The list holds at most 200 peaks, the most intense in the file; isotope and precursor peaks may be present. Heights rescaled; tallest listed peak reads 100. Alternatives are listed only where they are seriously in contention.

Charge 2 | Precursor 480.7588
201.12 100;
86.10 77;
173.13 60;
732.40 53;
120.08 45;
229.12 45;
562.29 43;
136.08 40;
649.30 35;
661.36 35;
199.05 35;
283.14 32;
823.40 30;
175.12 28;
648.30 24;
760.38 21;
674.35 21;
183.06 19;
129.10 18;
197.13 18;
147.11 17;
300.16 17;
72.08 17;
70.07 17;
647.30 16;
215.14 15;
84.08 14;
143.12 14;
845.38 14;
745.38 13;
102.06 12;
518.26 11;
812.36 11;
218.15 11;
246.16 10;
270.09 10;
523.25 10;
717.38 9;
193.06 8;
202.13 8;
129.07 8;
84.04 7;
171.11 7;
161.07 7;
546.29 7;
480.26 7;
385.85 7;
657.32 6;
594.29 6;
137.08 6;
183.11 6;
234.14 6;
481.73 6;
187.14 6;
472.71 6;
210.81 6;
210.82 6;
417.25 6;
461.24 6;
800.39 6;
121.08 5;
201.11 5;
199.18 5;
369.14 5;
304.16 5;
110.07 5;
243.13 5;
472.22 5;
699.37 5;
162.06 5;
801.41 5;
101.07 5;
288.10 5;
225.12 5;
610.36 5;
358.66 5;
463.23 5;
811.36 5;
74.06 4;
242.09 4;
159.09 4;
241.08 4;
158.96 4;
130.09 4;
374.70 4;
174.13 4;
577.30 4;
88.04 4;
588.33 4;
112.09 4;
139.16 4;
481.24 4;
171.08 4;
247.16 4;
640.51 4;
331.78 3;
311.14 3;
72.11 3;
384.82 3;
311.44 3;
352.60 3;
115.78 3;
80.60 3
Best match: DLAVTNTAR (firm)
Modifications: none
Chemical formula: C39H69N13O15
Calculated monoisotopic mass: 959.5036 Da
Precursor mass error: -0.6 ppm
Intensity explained: 34%
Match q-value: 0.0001
Protein: Large ribosomal subunit protein uL6 (rpl6p, A0A060HGG4)
Measured neutral mass: 959.503 Da
Order taken from the database: D1-L2, N6-T7
Fragment assignments: [(201.12, "a2"), (86.10, "L/I immonium"), (732.40, "y7"), (229.12, "b2"), (562.29, "y5"), (661.36, "y6"), (175.12, "y1"), (300.16, "b3"), (72.08, "V immonium"), (246.16, "y2"), (202.13, "a2 iso1"), (461.24, "y4"), (74.06, "T immonium"), (88.04, "a1"), (112.09, "R-NH3 immonium"), (247.16, "y2 iso1")]

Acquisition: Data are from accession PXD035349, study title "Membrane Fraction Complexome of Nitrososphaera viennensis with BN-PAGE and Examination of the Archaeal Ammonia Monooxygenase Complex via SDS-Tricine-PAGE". Organism(s): Nitrososphaera viennensis EN76. Recorded for this sample: strain: EN76; material: membrane fraction; medium: freshwater medium with ammonium chloride and pyruvate; setting: continuous bioreactor culture; extract: n-dodecyl-beta-D-maltoside solubilised membrane proteins, gel bands. The digesting enzyme was trypsin. Measured on Q Exactive HF. Fragment peaks have been charge-reduced to 1+ wherever their charge could be determined.